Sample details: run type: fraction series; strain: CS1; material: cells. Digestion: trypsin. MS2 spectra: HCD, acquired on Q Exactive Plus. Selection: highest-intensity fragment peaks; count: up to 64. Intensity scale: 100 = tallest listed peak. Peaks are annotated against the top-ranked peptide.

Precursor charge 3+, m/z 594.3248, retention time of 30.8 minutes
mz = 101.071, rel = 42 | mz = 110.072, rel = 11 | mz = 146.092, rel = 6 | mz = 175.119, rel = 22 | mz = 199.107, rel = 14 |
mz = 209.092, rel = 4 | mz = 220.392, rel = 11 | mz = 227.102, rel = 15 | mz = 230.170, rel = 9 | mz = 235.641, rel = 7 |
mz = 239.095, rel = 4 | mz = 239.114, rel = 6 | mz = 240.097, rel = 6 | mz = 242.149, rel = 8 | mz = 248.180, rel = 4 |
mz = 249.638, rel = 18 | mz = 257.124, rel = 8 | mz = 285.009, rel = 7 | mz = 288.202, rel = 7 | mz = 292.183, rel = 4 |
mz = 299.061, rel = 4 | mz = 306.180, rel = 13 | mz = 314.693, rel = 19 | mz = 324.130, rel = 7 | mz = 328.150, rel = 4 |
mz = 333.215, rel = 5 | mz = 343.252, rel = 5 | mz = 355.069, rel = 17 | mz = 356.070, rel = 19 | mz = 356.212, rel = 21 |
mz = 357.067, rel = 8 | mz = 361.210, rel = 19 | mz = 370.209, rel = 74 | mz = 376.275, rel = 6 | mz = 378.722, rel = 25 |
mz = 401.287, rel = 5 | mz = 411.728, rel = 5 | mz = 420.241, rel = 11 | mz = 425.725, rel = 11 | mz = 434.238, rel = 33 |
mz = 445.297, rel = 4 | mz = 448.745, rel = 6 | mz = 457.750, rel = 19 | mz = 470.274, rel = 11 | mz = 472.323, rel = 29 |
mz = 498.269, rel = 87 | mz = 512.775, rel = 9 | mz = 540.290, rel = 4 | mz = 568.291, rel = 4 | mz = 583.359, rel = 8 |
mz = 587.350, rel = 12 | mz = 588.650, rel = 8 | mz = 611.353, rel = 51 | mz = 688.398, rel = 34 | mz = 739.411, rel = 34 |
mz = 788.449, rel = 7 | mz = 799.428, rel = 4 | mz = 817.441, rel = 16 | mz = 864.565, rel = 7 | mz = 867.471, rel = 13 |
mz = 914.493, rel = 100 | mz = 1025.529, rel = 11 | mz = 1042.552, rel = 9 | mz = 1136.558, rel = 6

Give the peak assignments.
101.071 = imm Q; 110.072 = imm H; 175.119 = y1; 199.107 = internal PE-CO; 209.092 = internal PE-H2O; 227.102 = internal PE; 230.170 = tag ion; 242.149 = internal LQ; 249.638 = b2^2; 257.124 = internal QQ; 288.202 = y2; 306.180 = b3^2; 328.150 = internal PET; 333.215 = a1; 361.210 = b1; 370.209 = b4^2; 401.287 = y3; 425.725 = b5-NH3^2; 434.238 = b5^2; 448.745 = y8-H2O^2; 457.750 = y8^2; 470.274 = a2; 472.323 = y4; 498.269 = b2; 512.775 = y9-H2O^2; 583.359 = a3; 587.350 = y5; 588.650 = precursor-NH3^3; 611.353 = b3; 688.398 = y6; 739.411 = b4; 799.428 = y7-H2O; 817.441 = y7; 867.471 = b5; 914.493 = y8; 1025.529 = y9-NH3; 1042.552 = y9

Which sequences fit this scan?
(+229.16)-MHLQQPETDAILR, confident, 99%

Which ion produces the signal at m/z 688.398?
m/z 688.398 = y6; the last 6 residues (TDAILR), charge 1+.

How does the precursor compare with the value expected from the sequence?
Referenced to the computed m/z of 594.3241, the error is +1.2 ppm.